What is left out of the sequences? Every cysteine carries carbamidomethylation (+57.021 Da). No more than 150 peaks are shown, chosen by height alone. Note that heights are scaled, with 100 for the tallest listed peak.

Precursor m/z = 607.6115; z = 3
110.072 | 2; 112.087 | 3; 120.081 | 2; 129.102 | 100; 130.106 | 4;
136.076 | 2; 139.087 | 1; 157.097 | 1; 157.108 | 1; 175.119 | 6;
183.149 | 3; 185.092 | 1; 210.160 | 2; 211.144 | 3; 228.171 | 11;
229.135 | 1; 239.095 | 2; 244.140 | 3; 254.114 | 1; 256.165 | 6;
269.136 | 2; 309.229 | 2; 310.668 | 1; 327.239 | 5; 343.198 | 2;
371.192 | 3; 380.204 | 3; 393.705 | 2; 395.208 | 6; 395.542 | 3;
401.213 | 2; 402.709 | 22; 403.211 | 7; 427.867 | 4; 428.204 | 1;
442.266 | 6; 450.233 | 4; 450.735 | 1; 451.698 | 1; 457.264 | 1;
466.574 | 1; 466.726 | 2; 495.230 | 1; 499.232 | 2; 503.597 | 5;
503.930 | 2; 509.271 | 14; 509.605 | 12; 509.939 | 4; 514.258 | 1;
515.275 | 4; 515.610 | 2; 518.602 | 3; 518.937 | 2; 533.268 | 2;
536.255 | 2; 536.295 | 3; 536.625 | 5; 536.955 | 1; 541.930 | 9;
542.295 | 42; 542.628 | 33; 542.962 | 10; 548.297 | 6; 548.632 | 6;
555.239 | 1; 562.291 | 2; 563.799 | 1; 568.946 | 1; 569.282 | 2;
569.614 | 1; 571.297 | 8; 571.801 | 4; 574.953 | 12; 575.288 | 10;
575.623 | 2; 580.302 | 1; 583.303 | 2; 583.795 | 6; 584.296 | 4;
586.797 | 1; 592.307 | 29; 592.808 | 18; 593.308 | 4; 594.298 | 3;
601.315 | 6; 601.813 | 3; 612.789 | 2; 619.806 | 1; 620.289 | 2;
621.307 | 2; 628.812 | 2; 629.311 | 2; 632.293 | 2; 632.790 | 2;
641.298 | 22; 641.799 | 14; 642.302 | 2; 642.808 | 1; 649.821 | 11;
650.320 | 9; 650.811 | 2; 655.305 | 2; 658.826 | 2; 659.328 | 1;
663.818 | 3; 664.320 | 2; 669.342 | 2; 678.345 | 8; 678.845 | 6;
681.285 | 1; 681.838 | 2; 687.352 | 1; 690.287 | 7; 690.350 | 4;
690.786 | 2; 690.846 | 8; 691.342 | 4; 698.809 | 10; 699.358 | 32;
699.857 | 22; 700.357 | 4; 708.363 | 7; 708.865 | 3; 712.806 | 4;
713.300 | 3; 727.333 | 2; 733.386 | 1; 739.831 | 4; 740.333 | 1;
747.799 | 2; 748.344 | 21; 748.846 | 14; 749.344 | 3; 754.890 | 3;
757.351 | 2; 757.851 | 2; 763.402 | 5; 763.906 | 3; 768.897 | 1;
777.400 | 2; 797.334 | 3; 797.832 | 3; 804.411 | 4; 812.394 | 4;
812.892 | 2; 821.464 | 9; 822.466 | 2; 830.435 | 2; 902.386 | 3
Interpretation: VKVDGPRS(ph)PSYGRS(ph)R (probable, 90%) or VKVDGPRS(ph)PS(ph)YGRSR (outside chance, 5%)
The doubt is over which residue is modified.
Monoisotopic mass: 1819.8132 Da; Explained intensity: 28%; Precursor neutral mass: 1819.813 Da; Residues the ladder does not order: V1-K2, G5-S8, P9-Y11, G12-S14
Peak annotations for the first candidate: 112.087 (imm. R-NH3) | 136.076 (imm. Y) | 157.108 (y1-H2O) | 175.119 (y1) | 210.160 (b2-H2O) | 211.144 (b2-NH3) | 228.171 (b2) | 229.135 (y4-H3PO4²⁺) | 244.140 (y2-H3PO4) | 309.229 (b3-H2O) | 310.668 (y5-H3PO4²⁺) | 327.239 (b3) | 343.198 (internal-KVD) | 402.709 (y7-H3PO4²⁺) | 403.211 (y7-H3PO4²⁺ iso1) | 442.266 (b4) | 451.698 (y7²⁺) | 457.264 (y4-H3PO4) | 555.239 (y4) | 574.953 (prec-H3PO4³⁺) | 575.288 (prec-H3PO4³⁺ iso1) | 575.623 (prec-H3PO4³⁺ iso2) | 612.789 (y10-H3PO4²⁺) | 641.298 (y11-H3PO4²⁺) | 641.799 (y11-H3PO4²⁺ iso1) | 642.302 (y11-H3PO4²⁺ iso2) | 642.808 (y11-H3PO4²⁺ iso3) | 681.285 (y11-H2O²⁺) | 690.287 (y11²⁺) | 690.786 (y11²⁺ iso1) | 698.809 (y12-H3PO4²⁺) | 747.799 (y12²⁺) | 748.344 (y13-H3PO4²⁺) | 748.846 (y13-H3PO4²⁺ iso1) | 749.344 (y13-H3PO4²⁺ iso2) | 797.334 (y13²⁺) | 797.832 (y13²⁺ iso1) | 804.411 (y7-H3PO4) | 812.394 (y14-H3PO4²⁺) | 812.892 (y14-H3PO4²⁺ iso1) | 821.464 (b8-H3PO4) | 822.466 (b8-H3PO4 iso1) | 902.386 (y7)

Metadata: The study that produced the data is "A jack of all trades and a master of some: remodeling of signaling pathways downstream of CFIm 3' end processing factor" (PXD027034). Taxonomy: Homo sapiens. Sample conditions: material: cultured cells (cell line). Mass spectrometer: Q Exactive HF.